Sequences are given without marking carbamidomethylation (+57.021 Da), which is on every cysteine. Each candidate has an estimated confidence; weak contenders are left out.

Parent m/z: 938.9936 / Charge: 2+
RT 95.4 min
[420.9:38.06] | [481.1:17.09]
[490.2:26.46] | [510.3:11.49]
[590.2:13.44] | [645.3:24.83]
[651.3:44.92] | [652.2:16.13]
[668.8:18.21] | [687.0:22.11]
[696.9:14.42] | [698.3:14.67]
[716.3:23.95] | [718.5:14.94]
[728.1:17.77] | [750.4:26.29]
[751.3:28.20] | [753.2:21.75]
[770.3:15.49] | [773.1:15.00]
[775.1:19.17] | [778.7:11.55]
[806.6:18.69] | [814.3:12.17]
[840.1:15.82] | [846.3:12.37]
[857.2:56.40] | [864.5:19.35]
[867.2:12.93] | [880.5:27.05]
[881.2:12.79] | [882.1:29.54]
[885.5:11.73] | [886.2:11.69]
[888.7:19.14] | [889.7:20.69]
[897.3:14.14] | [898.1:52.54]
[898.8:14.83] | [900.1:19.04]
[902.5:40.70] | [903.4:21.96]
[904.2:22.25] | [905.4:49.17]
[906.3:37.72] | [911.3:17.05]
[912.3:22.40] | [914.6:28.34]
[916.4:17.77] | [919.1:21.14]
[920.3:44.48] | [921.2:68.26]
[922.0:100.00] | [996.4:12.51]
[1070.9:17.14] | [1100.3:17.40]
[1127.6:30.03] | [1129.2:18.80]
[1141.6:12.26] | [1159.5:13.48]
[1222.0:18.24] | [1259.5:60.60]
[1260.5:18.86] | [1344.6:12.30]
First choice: ELFDLPLDAIFINSNR
Confidence: 90%
Other candidates: none
Theoretical neutral mass: 1875.9731 Da
Bond coverage: 4 of 15
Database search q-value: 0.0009
Order taken from the database: E1-D4, P6-I10, F11-I12, N13-R16
Interpreted peaks: 490.2 = y4; 590.2 = a5; 687.0 = y12^2; 750.4 = y6; 996.4 = b9-18; 1127.6 = b10; 1259.5 = y11; 1260.5 = y11 13C

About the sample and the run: The protease here was trypsin. Fragmentation: CID. MS2 resolution: low (0.5 m/z tolerance).